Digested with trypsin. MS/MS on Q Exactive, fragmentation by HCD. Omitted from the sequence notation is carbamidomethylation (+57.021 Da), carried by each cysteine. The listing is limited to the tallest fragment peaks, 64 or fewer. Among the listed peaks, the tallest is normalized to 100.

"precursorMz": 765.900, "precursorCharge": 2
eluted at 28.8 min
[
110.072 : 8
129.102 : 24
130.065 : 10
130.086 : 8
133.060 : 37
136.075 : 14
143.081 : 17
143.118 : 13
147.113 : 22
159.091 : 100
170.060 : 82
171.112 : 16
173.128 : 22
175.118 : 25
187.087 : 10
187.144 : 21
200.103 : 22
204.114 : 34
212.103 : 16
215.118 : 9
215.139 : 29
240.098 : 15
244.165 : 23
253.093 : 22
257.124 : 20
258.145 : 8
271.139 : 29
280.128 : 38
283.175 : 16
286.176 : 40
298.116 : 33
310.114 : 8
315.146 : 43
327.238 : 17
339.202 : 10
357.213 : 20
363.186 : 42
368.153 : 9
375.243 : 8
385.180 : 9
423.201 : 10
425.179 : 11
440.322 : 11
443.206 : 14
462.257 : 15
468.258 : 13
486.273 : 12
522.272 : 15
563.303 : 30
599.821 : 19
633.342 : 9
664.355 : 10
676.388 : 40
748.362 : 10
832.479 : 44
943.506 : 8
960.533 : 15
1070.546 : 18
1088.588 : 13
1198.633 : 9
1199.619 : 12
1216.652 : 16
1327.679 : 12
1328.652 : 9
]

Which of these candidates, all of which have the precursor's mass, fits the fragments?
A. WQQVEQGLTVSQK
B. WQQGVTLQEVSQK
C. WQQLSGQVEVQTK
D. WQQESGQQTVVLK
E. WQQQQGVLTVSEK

Choice E, WQQQQGVLTVSEK. Tally of matched b and y ions: 6 for A, 6 for B, 5 for C, 5 for D and 11 for E.

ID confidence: firm, 99%
Peak labels: y_1 at 147.113, y_3 at 363.186, y_4 at 462.257, y_5 at 563.303, y_6 at 676.388, y_8 at 832.479, y_9 at 960.533, y_10 at 1088.588, y_11 at 1216.652, b_2 at 315.146, b_3 at 443.206, y_1-H2O at 129.102, y_1-NH3 at 130.086, y_2-H2O at 258.145, y_9-NH3 at 943.506, y_11-H2O at 1198.633, y_11-NH3 at 1199.619, y_11-H2O++ at 599.821, y_12-NH3 at 1327.679, y_12-NH3++ at 664.355, b_2-NH3 at 298.116, internal-QQQ at 385.180, W immonium at 159.091